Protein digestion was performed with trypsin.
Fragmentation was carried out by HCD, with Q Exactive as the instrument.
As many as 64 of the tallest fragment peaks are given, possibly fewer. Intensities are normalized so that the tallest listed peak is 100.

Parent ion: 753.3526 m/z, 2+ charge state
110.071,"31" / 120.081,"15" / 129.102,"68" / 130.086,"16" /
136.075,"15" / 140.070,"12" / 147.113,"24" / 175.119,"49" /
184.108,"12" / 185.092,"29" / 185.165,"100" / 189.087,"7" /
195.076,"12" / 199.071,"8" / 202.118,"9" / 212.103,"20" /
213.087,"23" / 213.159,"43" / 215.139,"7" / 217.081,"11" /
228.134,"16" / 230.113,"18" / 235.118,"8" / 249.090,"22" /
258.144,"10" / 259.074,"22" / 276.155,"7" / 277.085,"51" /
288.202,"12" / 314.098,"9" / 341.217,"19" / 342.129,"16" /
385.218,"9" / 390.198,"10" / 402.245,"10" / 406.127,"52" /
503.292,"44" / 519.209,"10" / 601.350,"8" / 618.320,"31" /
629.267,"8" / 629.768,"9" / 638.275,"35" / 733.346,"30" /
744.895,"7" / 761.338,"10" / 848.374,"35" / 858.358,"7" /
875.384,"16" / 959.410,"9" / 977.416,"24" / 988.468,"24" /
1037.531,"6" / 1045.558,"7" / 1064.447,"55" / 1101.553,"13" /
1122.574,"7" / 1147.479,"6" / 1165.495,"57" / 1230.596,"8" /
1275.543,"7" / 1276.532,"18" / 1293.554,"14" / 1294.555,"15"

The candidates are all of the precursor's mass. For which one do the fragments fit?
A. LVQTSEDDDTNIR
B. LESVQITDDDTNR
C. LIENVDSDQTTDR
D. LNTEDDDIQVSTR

A - LVQTSEDDDTNIR.

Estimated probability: 90%
Fragment assignments: 175.119: y1, 185.165: a2, 189.087: internal TS, 199.071: internal SE-H2O, 202.118: internal QT-CO, 212.103: internal QT-H2O, 213.159: b2, 217.081: internal SE, 228.134: internal VQ, 230.113: internal QT, 288.202: y2, 341.217: b3, 385.218: y3-NH3, 402.245: y3, 503.292: y4, 618.320: y5, 638.275: y11-H2O^2+, 733.346: y6, 848.374: y7, 959.410: y8-H2O, 977.416: y8, 1064.447: y9, 1147.479: y10-H2O, 1165.495: y10, 1275.543: y11-H2O, 1276.532: y11-NH3, 1293.554: y11, 1294.555: y11 13C